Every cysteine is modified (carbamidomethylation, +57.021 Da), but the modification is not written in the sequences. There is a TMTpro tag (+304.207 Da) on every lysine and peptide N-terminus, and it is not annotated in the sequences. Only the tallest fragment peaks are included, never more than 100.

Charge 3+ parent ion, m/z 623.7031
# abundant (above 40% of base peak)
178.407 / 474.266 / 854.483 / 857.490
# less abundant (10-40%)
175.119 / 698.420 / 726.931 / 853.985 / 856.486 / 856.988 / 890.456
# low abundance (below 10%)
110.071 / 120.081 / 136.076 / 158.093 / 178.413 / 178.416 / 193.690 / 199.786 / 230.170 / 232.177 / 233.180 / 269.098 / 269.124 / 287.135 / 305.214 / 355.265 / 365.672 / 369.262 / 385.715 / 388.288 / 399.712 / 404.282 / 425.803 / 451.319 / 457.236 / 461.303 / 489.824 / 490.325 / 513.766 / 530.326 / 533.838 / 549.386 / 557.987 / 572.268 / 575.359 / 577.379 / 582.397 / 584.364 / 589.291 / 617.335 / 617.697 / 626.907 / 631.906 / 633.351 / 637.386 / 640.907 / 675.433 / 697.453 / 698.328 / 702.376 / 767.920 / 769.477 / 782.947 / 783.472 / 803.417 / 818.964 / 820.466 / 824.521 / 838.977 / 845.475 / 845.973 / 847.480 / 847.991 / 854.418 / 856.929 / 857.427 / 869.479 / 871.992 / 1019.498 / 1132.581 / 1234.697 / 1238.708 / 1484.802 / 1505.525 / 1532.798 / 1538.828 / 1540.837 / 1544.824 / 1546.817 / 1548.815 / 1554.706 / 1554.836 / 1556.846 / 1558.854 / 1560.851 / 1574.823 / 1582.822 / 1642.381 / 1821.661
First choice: KLESTLDGLER
Probability: 0.99
Modified residues: only the fixed ones
Protein: Nesprin-1 (SYNE1, Q8NF91)
Position in protein: 1316-1326
Taxon: Homo sapiens
Measured neutral mass: 1868.087 Da
Ions assigned:
m/z 158.093: y1-NH3
m/z 175.119: y1
m/z 287.135: y2-NH3
m/z 305.214: intact tag
m/z 369.262: b1 2+
m/z 425.803: b2 2+
m/z 457.236: y4-NH3
m/z 474.266: y4
m/z 490.325: b3 2+
m/z 533.838: b4 2+
m/z 572.268: y5-NH3
m/z 575.359: b5-H2O 2+
m/z 584.364: b5 2+
m/z 589.291: y5
m/z 617.697: parent-H2O 3+
m/z 631.906: b6-H2O 2+
m/z 640.907: b6 2+
m/z 698.420: b7 2+
m/z 702.376: y6
m/z 726.931: b8 2+
m/z 783.472: b9 2+
m/z 803.417: y7
m/z 847.991: b10 2+
m/z 890.456: y8
m/z 1019.498: y9
m/z 1132.581: y10

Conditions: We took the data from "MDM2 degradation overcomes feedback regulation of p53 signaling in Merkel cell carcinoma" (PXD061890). Sample: Homo sapiens. Cleaved with trypsin. Instrument: Orbitrap Fusion Lumos, HCD.